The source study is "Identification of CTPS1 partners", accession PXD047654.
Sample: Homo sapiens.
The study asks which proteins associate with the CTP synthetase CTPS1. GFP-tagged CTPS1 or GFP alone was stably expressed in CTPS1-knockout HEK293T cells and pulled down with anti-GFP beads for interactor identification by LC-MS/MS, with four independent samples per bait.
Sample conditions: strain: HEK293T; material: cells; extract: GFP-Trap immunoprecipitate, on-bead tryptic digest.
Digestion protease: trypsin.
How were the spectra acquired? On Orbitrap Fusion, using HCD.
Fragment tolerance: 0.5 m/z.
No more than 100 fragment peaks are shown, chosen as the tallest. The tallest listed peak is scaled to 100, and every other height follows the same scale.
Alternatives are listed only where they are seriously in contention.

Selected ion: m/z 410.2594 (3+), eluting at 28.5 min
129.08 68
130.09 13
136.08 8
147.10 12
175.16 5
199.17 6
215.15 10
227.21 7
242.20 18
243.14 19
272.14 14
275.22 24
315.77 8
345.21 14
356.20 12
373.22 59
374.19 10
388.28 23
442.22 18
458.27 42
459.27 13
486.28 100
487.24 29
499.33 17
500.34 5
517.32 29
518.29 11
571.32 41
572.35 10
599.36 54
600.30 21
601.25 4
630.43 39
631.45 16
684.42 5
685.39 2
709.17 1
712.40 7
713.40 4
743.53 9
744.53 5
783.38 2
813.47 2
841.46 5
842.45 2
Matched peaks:
147.10	y1
275.22	y2
388.28	y3
517.32	y4
630.43	y5
315.77	y5++
599.36	b5
712.40	b6
841.46	b7
129.08	y1-H2O
499.33	y4-H2O
518.29	y4 isotope
600.30	b5 isotope
631.45	y5 isotope
842.45	b7 isotope
Putative peptide: KTKLQLELQK (confidence 0.98)
Molecular formula: C55H101N15O16
Error: +1.1 ppm
Explained intensity: 41%
Bond coverage: 5 of 9